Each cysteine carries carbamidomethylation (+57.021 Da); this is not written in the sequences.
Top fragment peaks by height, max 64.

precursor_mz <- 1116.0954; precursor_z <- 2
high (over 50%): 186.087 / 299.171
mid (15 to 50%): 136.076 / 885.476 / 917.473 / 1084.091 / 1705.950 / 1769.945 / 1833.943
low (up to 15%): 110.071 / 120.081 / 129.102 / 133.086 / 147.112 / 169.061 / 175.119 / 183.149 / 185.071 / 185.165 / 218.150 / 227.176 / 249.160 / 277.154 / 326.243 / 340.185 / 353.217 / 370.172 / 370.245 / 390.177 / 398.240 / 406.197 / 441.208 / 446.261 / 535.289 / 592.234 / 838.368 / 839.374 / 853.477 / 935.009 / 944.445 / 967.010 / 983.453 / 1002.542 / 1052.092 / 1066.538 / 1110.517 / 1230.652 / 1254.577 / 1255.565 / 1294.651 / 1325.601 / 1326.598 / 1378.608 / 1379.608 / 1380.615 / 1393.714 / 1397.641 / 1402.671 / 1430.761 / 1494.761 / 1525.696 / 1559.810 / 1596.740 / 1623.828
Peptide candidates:
1. GQLVPLETVLDM(ox)LRDAM(ox)VAK, near certain
Chemical formula: C96H167N25O31S2; Error: +2.7 ppm; Bonds covered: 10 of 19; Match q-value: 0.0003; Protein: Adenylate kinase isoenzyme 1 (AK1, P00568)
Ions assigned: 147.112 y1 | 218.150 y2 | 535.289 y5 | 1066.538 y9 | 1294.651 y11 | 1393.714 y12 | 1494.761 y13 | 1833.943 y16 | 917.473 y16^2+ | 967.010 y17^2+ | 186.087 b2 | 299.171 b3 | 398.240 b4 | 129.102 y1-18 | 1002.542 y9-64 | 1230.652 y11-64 | 1430.761 y13-64 | 1559.810 y14-64 | 1769.945 y16-64 | 885.476 y16-64^2+ | 935.009 y17-64^2+ | 169.061 b2-17 | 370.245 a4 | 1084.091 precursor-64^2+ | 340.185 PLE internal

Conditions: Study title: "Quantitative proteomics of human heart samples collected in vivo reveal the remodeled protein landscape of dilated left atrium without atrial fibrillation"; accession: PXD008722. The sample comes from Homo sapiens. Sample conditions: material: right atrium biopsy; clinical group: mitral valve regurgitation; fraction: 6. The peptides result from digestion with trypsin. Acquisition details: instrument Q Exactive, fragmentation HCD.